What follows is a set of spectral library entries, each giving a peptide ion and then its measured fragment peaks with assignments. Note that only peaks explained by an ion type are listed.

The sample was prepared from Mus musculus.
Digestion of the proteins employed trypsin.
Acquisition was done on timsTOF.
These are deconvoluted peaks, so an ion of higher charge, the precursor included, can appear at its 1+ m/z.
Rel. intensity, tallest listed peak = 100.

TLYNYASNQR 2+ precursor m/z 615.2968
86.097 100 immonium L/I
101.072 16 immonium Q
136.076 68 immonium Y
175.120 13 y1
187.145 95 a2
215.140 32 b2
504.254 19 y4
575.292 32 y5
738.355 32 y6
852.403 27 y7
1015.463 43 y8
Reliability: 99%

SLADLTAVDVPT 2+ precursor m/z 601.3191
86.097 63 immonium L/I
102.055 5 y1-18
120.067 3 y1
143.118 5 internal-AV-28
157.134 4 internal-LA-28
171.113 3 internal-AV
173.092 3 internal-TA
173.129 19 a2
185.129 6 internal-LA
187.144 3 internal-LT-28
197.129 3 internal-VP
199.108 6 y2-18
201.123 16 b2
215.139 5 internal-LT
217.118 100 y2
229.119 3 internal-DL
254.149 3 b3-18
286.139 4 internal-AVD
369.177 4 b4-18
387.187 10 b4
401.204 2 internal-ADLT
482.261 3 b5-18
500.270 4 b5
583.306 3 b6-18
654.344 3 b7-18
672.351 3 b7
Reliability: 99%